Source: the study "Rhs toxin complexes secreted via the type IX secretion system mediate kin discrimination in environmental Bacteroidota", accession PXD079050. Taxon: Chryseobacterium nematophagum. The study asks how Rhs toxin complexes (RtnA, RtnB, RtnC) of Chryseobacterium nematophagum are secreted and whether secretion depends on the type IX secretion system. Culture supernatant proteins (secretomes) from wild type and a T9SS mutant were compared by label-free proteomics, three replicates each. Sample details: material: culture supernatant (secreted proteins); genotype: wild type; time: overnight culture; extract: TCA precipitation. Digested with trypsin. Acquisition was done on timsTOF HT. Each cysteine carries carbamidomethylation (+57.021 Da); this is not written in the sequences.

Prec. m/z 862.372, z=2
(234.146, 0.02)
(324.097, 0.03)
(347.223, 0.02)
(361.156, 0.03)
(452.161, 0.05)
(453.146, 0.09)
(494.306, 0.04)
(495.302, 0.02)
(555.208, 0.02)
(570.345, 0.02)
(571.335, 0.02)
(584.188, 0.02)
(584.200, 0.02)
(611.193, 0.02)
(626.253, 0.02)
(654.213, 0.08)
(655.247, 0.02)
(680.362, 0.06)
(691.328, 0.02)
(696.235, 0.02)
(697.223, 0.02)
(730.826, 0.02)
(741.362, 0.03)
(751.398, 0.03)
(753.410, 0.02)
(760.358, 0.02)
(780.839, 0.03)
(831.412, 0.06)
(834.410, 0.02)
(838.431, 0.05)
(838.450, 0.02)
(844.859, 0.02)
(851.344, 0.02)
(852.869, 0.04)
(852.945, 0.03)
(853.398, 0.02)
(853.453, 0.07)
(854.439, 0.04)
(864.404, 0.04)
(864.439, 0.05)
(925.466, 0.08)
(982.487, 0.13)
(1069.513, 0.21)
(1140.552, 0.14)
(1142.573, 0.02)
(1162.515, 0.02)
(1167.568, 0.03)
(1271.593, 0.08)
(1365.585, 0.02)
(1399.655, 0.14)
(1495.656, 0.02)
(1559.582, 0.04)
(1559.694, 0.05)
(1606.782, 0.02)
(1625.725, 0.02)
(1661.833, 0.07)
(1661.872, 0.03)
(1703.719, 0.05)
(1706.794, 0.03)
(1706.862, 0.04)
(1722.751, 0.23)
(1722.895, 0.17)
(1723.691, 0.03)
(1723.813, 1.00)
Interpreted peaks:
234.146	y2
680.362	y6
751.398	y7
838.431	y8
925.466	y9
982.487	y10
1069.513	y11
1140.552	y12
1271.593	y13
780.839	y15^2+
324.097	b2
453.146	b3
584.188	b4
Candidate sequences:
#1 YCQ[+0.9840]MASGSSAGEFISK | about even, 60%
#2 YCQMASGSSAGEFISK isolated at M+1 | less likely, 35%